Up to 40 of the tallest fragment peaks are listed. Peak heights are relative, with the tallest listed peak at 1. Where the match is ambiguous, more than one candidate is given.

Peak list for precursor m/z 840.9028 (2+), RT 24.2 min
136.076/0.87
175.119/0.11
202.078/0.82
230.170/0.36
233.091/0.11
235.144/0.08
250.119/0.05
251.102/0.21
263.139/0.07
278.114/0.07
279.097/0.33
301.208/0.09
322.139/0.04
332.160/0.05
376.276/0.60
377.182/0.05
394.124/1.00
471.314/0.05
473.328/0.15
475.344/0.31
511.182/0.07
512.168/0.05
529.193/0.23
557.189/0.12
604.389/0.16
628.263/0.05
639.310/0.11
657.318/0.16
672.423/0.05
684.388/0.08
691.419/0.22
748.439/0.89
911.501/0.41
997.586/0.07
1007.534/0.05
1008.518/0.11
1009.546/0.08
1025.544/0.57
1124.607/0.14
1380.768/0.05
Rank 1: YDDYVNYGSEVK[TMT6plex] (near certain)
Modifications: a TMT 6/10/11-plex tag on K12
Elemental formula: C73[13C]4H110N15[15N]O26
Theoretical neutral mass: 1679.7882 Da
Explained intensity: 76%
Cleavages seen: 10 of 11
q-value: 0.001
Neutral mass: 1679.791 Da
Stretches of unproven order: Y1-D2
Peaks accounted for:
376.276 → y1
475.344 → y2
604.389 → y3
691.419 → y4
748.439 → y5
911.501 → y6
1025.544 → y7
1124.607 → y8
279.097 → b2
394.124 → b3
557.189 → b4
1007.534 → y7-H2O
1008.518 → y7-NH3
251.102 → a2
529.193 → a4
235.144 → int(YV-CO)
250.119 → int(NY-CO)
263.139 → int(YV)
278.114 → int(NY)
377.182 → int(YVN)
136.076 → immonium Y
230.170 → whole tag

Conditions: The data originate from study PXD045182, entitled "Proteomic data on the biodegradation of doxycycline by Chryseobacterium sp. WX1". Sample: Chryseobacterium sp. P567. Sample details: strain: WX1; material: cells; time: 24 h; medium: doxycycline degradation medium. The digest was prepared with trypsin. Acquired on Orbitrap Exploris 480 with HCD.